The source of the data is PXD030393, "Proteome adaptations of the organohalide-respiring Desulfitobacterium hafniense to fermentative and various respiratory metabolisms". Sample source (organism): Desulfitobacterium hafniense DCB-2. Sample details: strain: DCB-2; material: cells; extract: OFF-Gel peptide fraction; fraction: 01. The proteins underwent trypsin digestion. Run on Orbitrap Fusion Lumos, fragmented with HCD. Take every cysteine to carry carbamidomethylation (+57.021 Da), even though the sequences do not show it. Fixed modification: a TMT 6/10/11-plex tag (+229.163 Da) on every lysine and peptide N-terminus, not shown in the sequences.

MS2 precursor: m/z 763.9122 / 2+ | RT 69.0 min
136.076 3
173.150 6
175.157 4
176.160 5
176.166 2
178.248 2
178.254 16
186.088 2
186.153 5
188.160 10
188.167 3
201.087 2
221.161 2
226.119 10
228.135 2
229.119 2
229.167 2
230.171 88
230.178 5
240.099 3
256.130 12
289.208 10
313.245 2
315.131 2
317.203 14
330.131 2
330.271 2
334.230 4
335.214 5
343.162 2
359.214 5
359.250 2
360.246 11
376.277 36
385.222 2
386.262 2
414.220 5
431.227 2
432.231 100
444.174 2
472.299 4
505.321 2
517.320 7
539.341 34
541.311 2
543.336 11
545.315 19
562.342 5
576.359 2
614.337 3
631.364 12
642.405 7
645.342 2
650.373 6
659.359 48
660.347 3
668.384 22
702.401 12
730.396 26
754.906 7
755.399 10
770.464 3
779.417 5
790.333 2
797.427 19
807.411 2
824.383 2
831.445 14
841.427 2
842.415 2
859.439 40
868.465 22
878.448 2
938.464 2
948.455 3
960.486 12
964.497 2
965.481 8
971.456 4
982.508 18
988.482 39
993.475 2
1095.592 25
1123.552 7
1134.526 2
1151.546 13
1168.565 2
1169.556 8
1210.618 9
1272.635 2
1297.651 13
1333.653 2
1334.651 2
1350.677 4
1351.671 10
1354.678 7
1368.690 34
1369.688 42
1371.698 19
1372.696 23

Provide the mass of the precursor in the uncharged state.
1525.810 Da, where the mass equals 2 times (m/z − 1.00728).

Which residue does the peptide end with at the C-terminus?
Lysine, K.

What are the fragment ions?
imm Y (136.076); internal NA (186.088); internal AE (201.087); internal LN (228.135); internal DL (229.119); cleaved tag (230.171); a1 (289.208); internal NAE (315.131); b1 (317.203); internal AEE (330.131); internal DLN (343.162); y1-NH3 (359.250); y1 (376.277); b2-H2O (414.220); b2 (432.231); internal NAEE (444.174); a3 (517.320); y2 (539.341); b3 (545.315); a4 (631.364); y3-H2O (650.373); b4 (659.359); y3 (668.384); a5 (702.401); b5 (730.396); precursor-H2O^2+ (754.906); precursor-NH3^2+ (755.399); y4-H2O (779.417); y4 (797.427); a6 (831.445); b6-H2O (841.427); b6-NH3 (842.415); b6 (859.439); y5 (868.465); a7 (960.486); y6-H2O (964.497); y6-NH3 (965.481); b7-NH3 (971.456); y6 (982.508); b7 (988.482); y7 (1095.592); a8 (1123.552); b8-NH3 (1134.526); b8 (1151.546); y8 (1210.618)

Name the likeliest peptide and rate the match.
SDLNAEEYK
Match probability: 0.99

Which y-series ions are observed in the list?
y1, y2, y3, y4, y5, y6, y7 and y8.

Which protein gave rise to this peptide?
DNA-damage-inducible protein D (Dhaf_4089, B8FT82), residues 2 to 10.

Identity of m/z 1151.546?
m/z 1151.546 represents b8, namely the first 8 residues (SDLNAEEY), charge 1+.

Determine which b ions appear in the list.
b1, b2, b3, b4, b5, b6, b7 and b8.